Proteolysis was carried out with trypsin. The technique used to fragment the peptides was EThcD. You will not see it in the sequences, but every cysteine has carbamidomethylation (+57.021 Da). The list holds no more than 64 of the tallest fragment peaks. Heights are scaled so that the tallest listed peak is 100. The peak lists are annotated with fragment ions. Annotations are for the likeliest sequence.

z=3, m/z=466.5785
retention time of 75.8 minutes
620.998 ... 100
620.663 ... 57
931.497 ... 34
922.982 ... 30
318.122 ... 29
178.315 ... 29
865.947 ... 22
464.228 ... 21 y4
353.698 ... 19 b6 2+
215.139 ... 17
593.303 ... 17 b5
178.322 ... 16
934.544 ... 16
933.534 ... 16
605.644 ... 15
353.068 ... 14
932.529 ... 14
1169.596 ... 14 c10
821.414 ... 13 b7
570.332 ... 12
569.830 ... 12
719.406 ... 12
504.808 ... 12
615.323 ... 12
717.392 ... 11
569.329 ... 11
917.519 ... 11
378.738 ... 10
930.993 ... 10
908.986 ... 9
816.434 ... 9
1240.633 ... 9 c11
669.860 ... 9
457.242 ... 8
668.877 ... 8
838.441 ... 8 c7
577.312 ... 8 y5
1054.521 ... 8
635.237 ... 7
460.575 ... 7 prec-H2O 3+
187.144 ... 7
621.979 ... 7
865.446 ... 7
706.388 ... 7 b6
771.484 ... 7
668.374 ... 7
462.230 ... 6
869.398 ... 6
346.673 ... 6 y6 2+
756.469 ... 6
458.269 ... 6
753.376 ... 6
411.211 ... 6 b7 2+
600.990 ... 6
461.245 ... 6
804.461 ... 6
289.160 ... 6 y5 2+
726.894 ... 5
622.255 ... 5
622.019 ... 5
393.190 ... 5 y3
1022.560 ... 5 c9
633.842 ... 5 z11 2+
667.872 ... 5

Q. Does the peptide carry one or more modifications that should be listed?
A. Yes, it bears oxidation on M10.

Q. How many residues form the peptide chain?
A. Peptide length = 12 residues.

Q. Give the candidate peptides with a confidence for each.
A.
* DHVQLLDLAM(+15.99)AR (prob. 0.99)